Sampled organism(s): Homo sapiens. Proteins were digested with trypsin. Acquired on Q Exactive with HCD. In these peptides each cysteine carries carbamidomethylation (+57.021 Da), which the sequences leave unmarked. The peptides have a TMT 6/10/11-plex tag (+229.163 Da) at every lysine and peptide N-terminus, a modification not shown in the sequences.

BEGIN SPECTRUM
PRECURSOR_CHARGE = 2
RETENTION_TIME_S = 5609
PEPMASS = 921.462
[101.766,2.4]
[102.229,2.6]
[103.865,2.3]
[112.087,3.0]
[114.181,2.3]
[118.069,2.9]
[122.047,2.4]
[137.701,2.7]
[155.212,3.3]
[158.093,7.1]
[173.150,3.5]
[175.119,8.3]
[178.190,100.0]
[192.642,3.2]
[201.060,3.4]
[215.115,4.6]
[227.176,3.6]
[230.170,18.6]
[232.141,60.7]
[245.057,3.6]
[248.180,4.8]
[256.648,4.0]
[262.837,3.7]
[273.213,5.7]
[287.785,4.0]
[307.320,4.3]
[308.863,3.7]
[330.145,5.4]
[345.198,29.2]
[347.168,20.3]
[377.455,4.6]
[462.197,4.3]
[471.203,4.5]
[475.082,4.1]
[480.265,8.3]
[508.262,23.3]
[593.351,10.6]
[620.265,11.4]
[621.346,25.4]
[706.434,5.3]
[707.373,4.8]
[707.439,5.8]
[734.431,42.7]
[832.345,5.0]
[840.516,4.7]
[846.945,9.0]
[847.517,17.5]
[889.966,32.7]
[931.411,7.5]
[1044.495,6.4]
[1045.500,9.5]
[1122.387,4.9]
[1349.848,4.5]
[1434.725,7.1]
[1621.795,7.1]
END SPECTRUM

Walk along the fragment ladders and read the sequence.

The precursor at m/z 921.462 with charge 2+ has a neutral mass of 1840.909 Da.

y series read C-terminus first; origin at water plus a proton (19.018):
y1 175.119: +156.101 = R
y2 232.141: +57.022 = G
y3 347.168: +115.027 = D
y4 462.197: +115.029 = D
y6 620.265: +158.068 = maybe A + S, or G + T; order not shown
Beyond the last y ion, up to the whole peptide (MH+): 1221.65 = an unread stretch

b ladder (N-terminus first), start = proton (1.007):
b1 345.198: +344.191 = D with the terminal +229.16
b2 508.262: +163.064 = Y
b3 621.346: +113.084 = L/I
b4 734.431: +113.085 = L/I
b5 847.517: +113.086 = L/I

b 847.517 plus y 620.265 differs from the neutral mass plus two protons by 375.14 = an unread stretch

Putting the steps together: DYLLL(375.14 Da)(158.068 Da)DDGR. This is not a full sequence. I and L are not distinguished.

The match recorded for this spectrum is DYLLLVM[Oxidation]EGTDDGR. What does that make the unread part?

375.14 Da is VM[Oxidation]E, whose residues add up to 375.146.
158.068 Da is GT, whose residues add up to 158.069.
Its calculated mass is 1840.908 Da, and the precursor gives 1840.909.

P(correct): 0.99
Labelled peaks:
R-NH3 immonium 112.087
y1-NH3 158.093
y1 175.119
y2-NH3 215.115
internal LL 227.176
tag ion 230.170
y2 232.141
y3-NH3 330.145
b1 345.198
y3 347.168
y4 462.197
a2 480.265
b2 508.262
a3 593.351
y6 620.265
b3 621.346
a4 706.434
b4 734.431
y8-CH4SO 832.345
b5 847.517
y9-CH4SO 931.411
y10-CH4SO 1044.495